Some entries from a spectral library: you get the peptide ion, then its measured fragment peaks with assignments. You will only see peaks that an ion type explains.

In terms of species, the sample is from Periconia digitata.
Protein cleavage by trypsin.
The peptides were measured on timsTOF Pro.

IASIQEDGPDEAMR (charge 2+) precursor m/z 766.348
[329.1780,2](int(SIQ))  [400.2200,1](int(ASIQ))  [513.2940,2](b5)  [642.3420,1](b6)  [674.2860,6](y12 2+)  [718.3160,7](y6)
[757.3540,14](p-H2O 2+)  [757.8440,3](p-NH3 2+)  [775.3360,9](y7)  [796.3750,1](b8-H2O)  [890.3680,5](y8)  [1019.4030,7](y9)
[1147.4640,11](y10)  [1260.5680,4](y11)  [1347.5940,2](y12)  [1531.6940,100](p)
Confidence: very strong, 99%